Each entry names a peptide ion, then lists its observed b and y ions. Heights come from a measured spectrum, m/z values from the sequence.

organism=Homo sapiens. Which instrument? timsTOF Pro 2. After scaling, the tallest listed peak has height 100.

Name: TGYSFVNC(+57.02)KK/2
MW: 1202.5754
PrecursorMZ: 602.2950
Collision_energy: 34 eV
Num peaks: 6
549.2814 17 y4
556.2402 45 b5
648.3497 100 y5
795.4182 48 y6
882.4502 62 y7
1045.5135 72 y8

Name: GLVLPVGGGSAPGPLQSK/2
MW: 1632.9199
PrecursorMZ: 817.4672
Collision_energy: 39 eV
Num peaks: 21
270.1812 69 b3
362.2034 39 y3
383.2653 56 b4
480.3181 68 b5
572.3402 29 y5
579.3865 14 b6
636.4079 55 b7
693.4294 44 b8
726.4145 45 y7
750.4509 29 b9
797.4516 65 y8
884.4836 35 y9
908.5200 32 b11
941.5051 31 y10
998.5266 14 y11
1055.5480 38 y12
1062.5942 27 b13
1154.6165 49 y13
1251.6692 100 y14
1272.7311 19 b15
1364.7533 47 y15

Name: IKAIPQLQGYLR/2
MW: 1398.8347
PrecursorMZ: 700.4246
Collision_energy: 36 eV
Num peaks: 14
242.1863 27 b2
313.2234 91 b3
426.3075 35 b4
451.2664 9 y3
508.2878 48 y4
636.3464 38 y5
651.4188 38 b6
749.4305 53 y6
877.4890 8 y7
974.5418 100 y8
1087.6259 29 y9
1158.6630 81 y10
1225.7303 18 b11
1286.7579 8 y11

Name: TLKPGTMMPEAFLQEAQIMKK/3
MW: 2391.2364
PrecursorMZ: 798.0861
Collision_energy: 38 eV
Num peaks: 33
343.2340 85 b3
365.2018 100 b7^2
406.2483 12 y3
440.2867 65 b4
479.2484 26 b9^2
488.2682 47 y8^2
519.3323 48 y4
544.8102 24 y9^2
579.2883 94 b11^2
618.3445 33 y10^2
647.3909 45 y5
718.3843 28 y12^2
718.4280 38 y6
729.3964 53 b7
766.9107 35 y13^2
832.4310 12 y14^2
847.4706 36 y7
860.4369 25 b8
948.4750 56 y16^2
957.4896 48 b9
975.5292 85 y8
976.9858 13 y17^2
1025.5121 59 y18^2
1086.5322 46 b10
1088.6133 12 y9
1089.5596 13 y19^2
1157.5693 27 b11
1235.6816 13 y10
1304.6377 13 b12
1306.7188 12 y11
1417.7218 12 b13
1532.8141 26 y13
1663.8546 52 y14

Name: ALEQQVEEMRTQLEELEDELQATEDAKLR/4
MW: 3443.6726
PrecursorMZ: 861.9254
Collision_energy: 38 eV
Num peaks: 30
314.1711 56 b3
442.2296 10 b4
452.2484 36 y8^2
487.3351 44 y4
516.2776 25 y9^2
570.2882 39 b5
572.8196 30 y10^2
602.3621 12 y5
637.3409 10 y11^2
669.3566 52 b6
731.4046 34 y6
759.3757 26 y13^2
778.8905 64 b13^2
798.3992 10 b7
815.9178 28 y14^2
832.4523 10 y7
843.4118 42 b14^2
880.4391 44 y15^2
903.4894 25 y8
907.9331 41 b15^2
927.4418 44 b8
944.9604 40 y16^2
1031.5480 60 y9
1116.0555 10 y19^2
1144.6321 10 y10
1273.6747 40 y11
1315.6311 100 b11
1388.6689 11 y23^2
1388.7017 47 y12
1556.7737 47 b13